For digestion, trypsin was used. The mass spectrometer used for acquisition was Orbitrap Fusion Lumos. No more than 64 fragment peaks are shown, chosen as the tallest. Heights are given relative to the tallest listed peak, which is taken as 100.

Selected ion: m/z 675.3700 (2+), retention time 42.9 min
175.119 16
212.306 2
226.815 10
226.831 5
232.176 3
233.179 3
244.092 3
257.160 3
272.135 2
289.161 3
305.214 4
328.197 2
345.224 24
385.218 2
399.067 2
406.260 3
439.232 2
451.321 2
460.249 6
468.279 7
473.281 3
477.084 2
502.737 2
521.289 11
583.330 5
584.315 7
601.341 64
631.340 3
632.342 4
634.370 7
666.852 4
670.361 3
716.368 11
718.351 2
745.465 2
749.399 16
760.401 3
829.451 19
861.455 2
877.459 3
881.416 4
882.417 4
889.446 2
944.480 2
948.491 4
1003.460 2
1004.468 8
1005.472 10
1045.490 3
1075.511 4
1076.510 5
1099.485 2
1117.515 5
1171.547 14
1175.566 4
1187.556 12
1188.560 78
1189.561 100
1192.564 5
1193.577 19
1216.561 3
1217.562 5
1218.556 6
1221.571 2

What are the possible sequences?
[+304.2071]-TDIN[+0.9840]QALNR (confidence 99%)

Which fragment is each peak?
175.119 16 y1
212.306 2 unknown
226.815 10 unknown
226.831 5 unknown
232.176 3 unknown
233.179 3 unknown
244.092 3 unknown
257.160 3 unknown
272.135 2 y2-NH3
289.161 3 y2
305.214 4 whole tag
328.197 2 unknown
345.224 24 unknown
385.218 2 y3-NH3
399.067 2 unknown
406.260 3 b1
439.232 2 unknown
451.321 2 unknown
460.249 6 unknown
468.279 7 unknown
473.281 3 y4
477.084 2 unknown
502.737 2 unknown
521.289 11 b2
583.330 5 unknown
584.315 7 y5-NH3
601.341 64 y5
631.340 3 unknown
632.342 4 unknown
634.370 7 b3
666.852 4 precursor-NH3²⁺
670.361 3 unknown
716.368 11 y6
718.351 2 unknown
745.465 2 unknown
749.399 16 b4
760.401 3 unknown
829.451 19 y7
861.455 2 unknown
877.459 3 b5
881.416 4 unknown
882.417 4 unknown
889.446 2 unknown
944.480 2 y8
948.491 4 b6
1003.460 2 unknown
1004.468 8 unknown
1005.472 10 unknown
1045.490 3 unknown
1075.511 4 unknown
1076.510 5 unknown
1099.485 2 unknown
1117.515 5 unknown
1171.547 14 unknown
1175.566 4 unknown
1187.556 12 unknown
1188.560 78 unknown
1189.561 100 unknown
1192.564 5 unknown
1193.577 19 unknown
1216.561 3 unknown
1217.562 5 unknown
1218.556 6 unknown
1221.571 2 unknown

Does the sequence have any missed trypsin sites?
No missed cleavages.

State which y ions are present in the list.
y1, y2, y4, y5, y6, y7 and y8.